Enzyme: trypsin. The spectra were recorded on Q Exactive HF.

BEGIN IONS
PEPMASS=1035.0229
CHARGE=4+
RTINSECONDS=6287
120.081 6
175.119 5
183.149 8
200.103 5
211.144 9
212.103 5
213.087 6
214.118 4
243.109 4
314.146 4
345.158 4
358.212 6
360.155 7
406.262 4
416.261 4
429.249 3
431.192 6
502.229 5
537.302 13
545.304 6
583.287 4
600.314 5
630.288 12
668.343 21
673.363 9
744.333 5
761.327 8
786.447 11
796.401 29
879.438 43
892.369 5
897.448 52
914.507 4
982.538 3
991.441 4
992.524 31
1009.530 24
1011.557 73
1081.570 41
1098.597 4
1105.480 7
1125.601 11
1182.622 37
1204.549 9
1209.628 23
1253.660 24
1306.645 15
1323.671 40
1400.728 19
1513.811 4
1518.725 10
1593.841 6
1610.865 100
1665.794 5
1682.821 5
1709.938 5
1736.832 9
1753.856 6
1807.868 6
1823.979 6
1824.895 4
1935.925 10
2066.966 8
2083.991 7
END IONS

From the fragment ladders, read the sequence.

Since the precursor at m/z 1035.0229 has charge 4+, its neutral mass is 4136.062 Da.

y series (read from the C-terminus; start 19.018, water plus a proton):
y1 175.119: +156.101 = R
y3 416.261: +241.142 = tentatively L/I + Q, order unknown
y4 545.304: +129.043 = E
y5 673.363: +128.059 = Q
y6 786.447: +113.084 = L/I
y7 914.507: +128.060 = Q
y8 1011.557: +97.050 = P
y9 1125.601: +114.044 = N
y10 1182.622: +57.021 = G
y11 1253.660: +71.038 = A
y12 1400.728: +147.068 = F
y13 1513.811: +113.083 = L/I
y14 1610.865: +97.054 = P
y15 1709.938: +99.073 = V
y16 1823.979: +114.041 = N
Last y ion to MH+: 2313.09 = a gap of unknown composition

The b ladder begins at 1.007 (a proton) and is read from the N-terminus:
b1 406.262: +405.255 = T with the terminal +304.21
b2 537.302: +131.040 = M
b3 668.343: +131.041 = M
b4 796.401: +128.058 = Q
b5 897.448: +101.047 = T
b7 1081.570: +184.122 = tentatively A + L/I, order unknown
b8 1209.628: +128.058 = Q
b9 1323.671: +114.043 = N
b 1682.821: +359.150 = a gap of unknown composition
b 1753.856: +71.035 = A
b 1824.895: +71.039 = A
b 2083.991: +259.096 = tentatively C(+57.02) + V, or M + Q, order unknown

Given the precursor mass, the b ion at 2083.991 and the y ion at 1823.979 break bonds that are 230.11 apart: tentatively E + T, or M + V, order unknown

Result: (tmtpro)-TMMQT[184.122 Da]QN[359.150 Da]AA[259.096 Da][230.11 Da]NVPLFAGNPQLQE[241.142 Da]R, incomplete where a mass is shown. Any L could be I.

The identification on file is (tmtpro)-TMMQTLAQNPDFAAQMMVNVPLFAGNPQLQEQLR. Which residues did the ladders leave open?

184.122 Da is LA, whose residues add up to 184.121.
359.150 Da is PDF, whose residues add up to 359.148.
259.096 Da is QM, whose residues add up to 259.099.
230.11 Da is MV, whose residues add up to 230.109.
241.142 Da is QL, whose residues add up to 241.143.
The peptide's calculated mass is 4136.064 Da.

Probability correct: 0.99
Identified fragments: 175.119: y(1) | 416.261: y(3) | 545.304: y(4) | 673.363: y(5) | 786.447: y(6) | 914.507: y(7) | 1011.557: y(8) | 1125.601: y(9) | 1182.622: y(10) | 1253.660: y(11) | 1400.728: y(12) | 1513.811: y(13) | 1610.865: y(14) | 1709.938: y(15) | 1823.979: y(16) | 406.262: b(1) | 537.302: b(2) | 668.343: b(3) | 796.401: b(4) | 897.448: b(5) | 1081.570: b(7) | 1209.628: b(8) | 1323.671: b(9) | 1682.821: b(12) | 1753.856: b(13) | 1824.895: b(14) | 2083.991: b(16) | 1593.841: y(14)-NH3 | 879.438: b(5)-H2O | 992.524: b(6)-H2O | 1306.645: b(9)-NH3 | 1518.725: b(11)-NH3 | 1665.794: b(12)-NH3 | 1736.832: b(13)-NH3 | 1807.868: b(14)-NH3 | 1935.925: b(15)-NH3 | 2066.966: b(16)-NH3 | 183.149: int PL-CO | 200.103: int AQ | 211.144: int PL | 212.103: int NP | 213.087: int PD | 214.118: int VN | 243.109: int QN | 314.146: int AQN | 345.158: int MVN | 358.212: int PLF | 360.155: int PDF | 429.249: int PLFA | 431.192: int PDFA | 502.229: int PDFAA | 600.314: int PLFAGN | 630.288: int PDFAAQ | 120.081: imm F